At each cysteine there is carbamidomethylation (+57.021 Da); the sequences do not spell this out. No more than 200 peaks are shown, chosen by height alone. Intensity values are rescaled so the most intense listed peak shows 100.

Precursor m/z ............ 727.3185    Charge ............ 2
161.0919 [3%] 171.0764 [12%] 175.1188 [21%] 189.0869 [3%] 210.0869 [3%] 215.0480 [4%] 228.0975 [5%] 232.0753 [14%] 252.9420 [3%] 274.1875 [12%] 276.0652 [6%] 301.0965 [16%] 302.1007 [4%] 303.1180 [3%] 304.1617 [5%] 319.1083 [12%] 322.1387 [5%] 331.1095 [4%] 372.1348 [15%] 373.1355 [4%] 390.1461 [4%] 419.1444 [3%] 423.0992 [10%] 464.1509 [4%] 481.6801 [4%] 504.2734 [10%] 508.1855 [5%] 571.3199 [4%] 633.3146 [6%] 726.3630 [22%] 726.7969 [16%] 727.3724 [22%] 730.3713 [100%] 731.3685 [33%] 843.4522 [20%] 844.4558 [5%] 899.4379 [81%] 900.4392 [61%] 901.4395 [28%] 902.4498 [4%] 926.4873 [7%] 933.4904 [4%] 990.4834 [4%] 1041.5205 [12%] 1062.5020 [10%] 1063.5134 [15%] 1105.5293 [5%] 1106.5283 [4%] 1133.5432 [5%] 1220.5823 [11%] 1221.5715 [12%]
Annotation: [(175.1188, "y1"), (304.1617, "y2"), (504.2734, "y4"), (633.3146, "y5"), (730.3713, "y6"), (843.4522, "y7"), (990.4834, "y8"), (1105.5293, "y9"), (189.0869, "b2"), (464.1509, "b4"), (926.4873, "y8-CH4SO"), (1041.5205, "y9-CH4SO"), (171.0764, "b2-H2O"), (331.1095, "b3-H2O"), (161.0919, "a2"), (276.0652, "int(CD)"), (423.0992, "int(CDM(+15.99))"), (731.3685, "y6 isotope"), (844.4558, "y7 isotope"), (1106.5283, "y9 isotope")]
Peptide call: TSCDM(+15.99)LPETVER
Estimated confidence: firm, 99%
Other contenders: none found
PTMs: oxidation on M5; Elemental formula: C57H96N16O24S2; Theoretical neutral mass: 1452.6225 Da; Intensity explained: 40%; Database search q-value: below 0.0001; Protein match: 4-hydroxy-tetrahydrodipicolinate synthase (dapA, Q9I4W3); Protein's organism: Pseudomonas aeruginosa; Neutral mass: 1452.622 Da
Likely interfering peptide: ACSAYPACAPEVR, 2+, precursor 726.32. Ions: b2 232.0753, y2 274.1875, b3 319.1083, b4 390.1461, y5 571.3199, y8 899.4379, y9 1062.5020, y10 1133.5432

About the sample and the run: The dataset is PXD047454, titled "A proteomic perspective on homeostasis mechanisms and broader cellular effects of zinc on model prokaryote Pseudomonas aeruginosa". Species sampled: Pseudomonas aeruginosa PAO1. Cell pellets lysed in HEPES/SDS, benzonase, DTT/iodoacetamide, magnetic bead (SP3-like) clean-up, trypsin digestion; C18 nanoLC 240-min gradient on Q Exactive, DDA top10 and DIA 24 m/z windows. Recorded for this sample: material: cells; medium: M9 minimal medium; time: 16 h (mid-log phase). The protein sample was treated with trypsin for digestion. The measurements were made on Q Exactive.